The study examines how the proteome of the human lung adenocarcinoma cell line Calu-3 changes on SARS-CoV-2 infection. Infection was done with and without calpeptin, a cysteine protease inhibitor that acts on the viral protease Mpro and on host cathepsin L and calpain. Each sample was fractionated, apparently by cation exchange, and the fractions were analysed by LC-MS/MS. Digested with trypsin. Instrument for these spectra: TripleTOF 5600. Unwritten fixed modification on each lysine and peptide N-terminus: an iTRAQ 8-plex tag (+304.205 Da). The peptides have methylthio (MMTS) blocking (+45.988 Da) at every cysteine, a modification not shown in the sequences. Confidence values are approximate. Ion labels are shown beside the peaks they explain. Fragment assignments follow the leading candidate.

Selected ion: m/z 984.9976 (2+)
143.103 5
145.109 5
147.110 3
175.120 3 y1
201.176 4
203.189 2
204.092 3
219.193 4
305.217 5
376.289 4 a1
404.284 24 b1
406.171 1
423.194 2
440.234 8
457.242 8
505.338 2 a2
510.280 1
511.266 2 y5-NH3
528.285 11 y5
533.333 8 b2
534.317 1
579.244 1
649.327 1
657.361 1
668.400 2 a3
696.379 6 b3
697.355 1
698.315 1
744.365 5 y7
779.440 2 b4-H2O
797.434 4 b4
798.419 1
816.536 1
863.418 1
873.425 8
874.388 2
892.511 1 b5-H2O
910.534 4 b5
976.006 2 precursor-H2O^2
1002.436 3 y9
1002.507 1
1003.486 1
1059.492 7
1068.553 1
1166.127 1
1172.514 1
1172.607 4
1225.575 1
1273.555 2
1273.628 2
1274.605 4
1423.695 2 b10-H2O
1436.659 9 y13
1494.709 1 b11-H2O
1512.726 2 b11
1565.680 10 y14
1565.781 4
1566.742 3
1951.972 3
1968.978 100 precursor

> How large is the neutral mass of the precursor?
Neutral mass: 1967.981 Da; formula: (m/z − 1.00728) × 2.

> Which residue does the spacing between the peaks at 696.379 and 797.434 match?
Gap 101.055: threonine (T), residue mass 101.048.

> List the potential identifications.
VEYTLGEESEAPGQR (very strong)

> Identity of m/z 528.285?
At m/z 528.285 the ion is y5, which denotes the last 5 residues (APGQR), charge 1+.

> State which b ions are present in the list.
b1, b2, b3, b4, b5 and b11.

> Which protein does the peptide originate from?
Eukaryotic translation initiation factor 4 gamma 1 (EIF4G1, Q04637), residues 1422 to 1436.

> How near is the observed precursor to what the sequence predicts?
The m/z should be 984.9944 in theory, so the error is +3.2 ppm.